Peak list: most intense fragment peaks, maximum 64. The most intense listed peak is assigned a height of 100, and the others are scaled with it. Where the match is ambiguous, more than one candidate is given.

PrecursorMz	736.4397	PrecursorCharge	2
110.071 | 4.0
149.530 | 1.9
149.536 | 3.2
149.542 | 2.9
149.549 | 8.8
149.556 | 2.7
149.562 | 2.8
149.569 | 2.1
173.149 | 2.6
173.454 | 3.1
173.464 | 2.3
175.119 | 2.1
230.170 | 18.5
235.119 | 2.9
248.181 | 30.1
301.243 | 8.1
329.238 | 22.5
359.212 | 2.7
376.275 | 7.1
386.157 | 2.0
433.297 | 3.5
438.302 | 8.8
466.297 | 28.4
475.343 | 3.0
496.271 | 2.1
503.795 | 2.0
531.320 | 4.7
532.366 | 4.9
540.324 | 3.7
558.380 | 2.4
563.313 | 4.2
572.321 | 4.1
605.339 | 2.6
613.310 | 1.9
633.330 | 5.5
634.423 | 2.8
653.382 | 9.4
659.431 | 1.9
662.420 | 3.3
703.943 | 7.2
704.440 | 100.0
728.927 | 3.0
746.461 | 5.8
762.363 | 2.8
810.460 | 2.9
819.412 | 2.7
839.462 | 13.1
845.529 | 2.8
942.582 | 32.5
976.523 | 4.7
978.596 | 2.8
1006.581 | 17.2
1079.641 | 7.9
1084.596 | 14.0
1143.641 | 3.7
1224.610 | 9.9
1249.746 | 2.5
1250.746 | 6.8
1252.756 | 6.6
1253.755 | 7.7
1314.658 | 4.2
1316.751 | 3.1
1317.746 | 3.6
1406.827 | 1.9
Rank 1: [TMT6plex]-VHPVSTM[Oxidation]VK[TMT6plex]
Conf.: 0.99
Mass error: +1.0 ppm; Cleavages seen: 5 of 8; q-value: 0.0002; Order taken from the database: P3-V4, S5-M7
Ion assignments:
376.28  y(1) +K[TMT6plex]
475.34  y(2) +V
810.46  y(5) +STM[Oxidation]
1006.58  y(7) +PV
503.80  y(7)^2
1143.64  y(8) +H
572.32  y(8)^2
329.24  b(1) +[TMT6plex]-V
466.30  b(2) +H
662.42  b(4) +PV
558.38  y(3)-64
659.43  y(4)-64
746.46  y(5)-64
845.53  y(6)-64
942.58  y(7)-64
1079.64  y(8)-64
540.32  y(8)-64^2
563.31  y(8)-18^2
301.24  a(1)
438.30  a(2)
634.42  a(4)
704.44  precursor-64^2
110.07  immonium H
230.17  cleaved tag

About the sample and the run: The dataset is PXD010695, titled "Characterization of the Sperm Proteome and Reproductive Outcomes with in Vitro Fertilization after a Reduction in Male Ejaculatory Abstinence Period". Organism: Homo sapiens. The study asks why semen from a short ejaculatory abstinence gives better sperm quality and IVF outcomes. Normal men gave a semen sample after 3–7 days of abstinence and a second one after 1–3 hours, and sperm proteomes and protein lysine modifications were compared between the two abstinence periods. Recorded for this sample: material: sperm from semen; clinical group: normal. Proteins were subjected to digestion with trypsin. Instrument = Orbitrap Fusion; fragmentation = HCD.